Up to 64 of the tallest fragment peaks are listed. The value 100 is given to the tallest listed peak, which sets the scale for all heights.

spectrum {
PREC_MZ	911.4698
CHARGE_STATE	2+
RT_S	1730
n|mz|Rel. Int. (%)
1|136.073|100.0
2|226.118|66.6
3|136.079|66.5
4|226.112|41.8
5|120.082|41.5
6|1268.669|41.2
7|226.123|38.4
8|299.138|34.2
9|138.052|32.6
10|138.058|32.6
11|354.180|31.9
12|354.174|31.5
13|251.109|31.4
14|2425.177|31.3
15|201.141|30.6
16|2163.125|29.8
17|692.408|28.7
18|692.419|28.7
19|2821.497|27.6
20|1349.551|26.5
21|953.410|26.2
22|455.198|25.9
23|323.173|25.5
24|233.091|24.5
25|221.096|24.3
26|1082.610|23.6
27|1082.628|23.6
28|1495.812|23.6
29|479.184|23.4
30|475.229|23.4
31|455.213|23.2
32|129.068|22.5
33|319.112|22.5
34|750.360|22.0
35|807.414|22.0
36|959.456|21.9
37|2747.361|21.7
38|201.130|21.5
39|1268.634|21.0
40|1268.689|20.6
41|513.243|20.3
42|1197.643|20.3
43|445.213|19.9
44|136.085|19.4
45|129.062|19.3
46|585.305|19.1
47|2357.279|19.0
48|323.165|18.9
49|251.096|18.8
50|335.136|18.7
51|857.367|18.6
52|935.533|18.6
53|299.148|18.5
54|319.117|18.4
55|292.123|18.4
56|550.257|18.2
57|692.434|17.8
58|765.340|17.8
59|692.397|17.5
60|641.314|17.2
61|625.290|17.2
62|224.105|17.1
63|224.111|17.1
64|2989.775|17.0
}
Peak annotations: 692.408 is y6+, 807.414 is y7+ +D, 935.533 is y8+ +K, 1082.610 is y9+ +F, 1197.643 is y10+ +D, 1268.669 is y11+ +A, 1495.812 is y13+ +QV, 455.198 is b3+ +YYQ, 625.290 is b5+ +VA, 299.138 is a2+, 120.082 is immonium F, 136.073 is immonium Y
Top hit: YYQVADFKDALARVY (99%)
Theoretical neutral mass: 1820.9097 Da
Error: +8.4 ppm
Intensity explained: 23%
Bonds covered: 8 of 14
Observed mass: 1820.925 Da

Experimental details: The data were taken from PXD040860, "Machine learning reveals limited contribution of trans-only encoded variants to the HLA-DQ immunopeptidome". Taxonomy: Homo sapiens. Experimental condition: run type: fraction series; strain: IHW09004; material: HLA-homozygous B lymphoblastoid cells; medium: RPMI with 15% fetal bovine serum and sodium pyruvate; extract: HLA-DQ-bound peptides (SPVL3 antibody affinity eluate); fraction: RP-HPLC fraction 24. Was there a digestion step? No, the peptides were measured without protease treatment. MS/MS acquired on TripleTOF 5600.